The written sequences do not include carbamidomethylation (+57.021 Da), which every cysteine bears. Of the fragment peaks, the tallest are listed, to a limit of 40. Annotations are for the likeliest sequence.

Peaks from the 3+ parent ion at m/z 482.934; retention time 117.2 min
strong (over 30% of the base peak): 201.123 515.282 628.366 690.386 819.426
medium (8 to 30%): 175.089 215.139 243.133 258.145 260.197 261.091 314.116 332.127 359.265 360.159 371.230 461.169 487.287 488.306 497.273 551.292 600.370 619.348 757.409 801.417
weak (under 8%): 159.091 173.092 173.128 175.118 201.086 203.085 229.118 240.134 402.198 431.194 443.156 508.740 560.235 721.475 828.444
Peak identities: b3++ (173.092); int AM-CO (175.089); int EA (201.086); int EV-CO (201.123); int AM (203.085); int IE-CO (215.139); int EV (229.118); b2-H2O (240.134); int IE (243.133); b2 (258.145); y2 (260.197); int ME (261.091); int EAM-H2O (314.116); int EAM (332.127); y3 (359.265); int MEV (360.159); int SGLI (371.230); b4 (402.198); int AMEV (431.194); int EAME (461.169); a5 (487.287); y4 (488.306); b5-H2O (497.273); b5 (515.282); a6 (600.370); y5 (619.348); b6 (628.366); y6 (690.386); b7 (757.409); y7-H2O (801.417); y7 (819.426); b8 (828.444)
Assignment: KESGLIEAMEVLK
Confidence: 99%
Modified residues: none
Chemical formula: C63H111N15O21S
Share of listed intensity explained: 92%
Cleavages seen: 10 of 12
From protein: PhoH-like protein (phoH, O67366)
Residues: 284-296
Protein's organism: Aquifex aeolicus
Residues whose order the peaks leave open: K1-E2, L12-K13

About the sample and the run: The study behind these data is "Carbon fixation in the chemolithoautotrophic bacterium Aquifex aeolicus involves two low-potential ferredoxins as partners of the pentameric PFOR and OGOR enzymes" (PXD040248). Species sampled: Aquifex aeolicus. The sample: strain: VF5; material: cells; medium: SME mineral medium with thiosulfate under H2/CO2; time: late exponential phase; extract: total protein extract (5% SDS), S-Trap digestion. The enzyme used for digestion was trypsin. These are HCD spectra acquired on Q Exactive.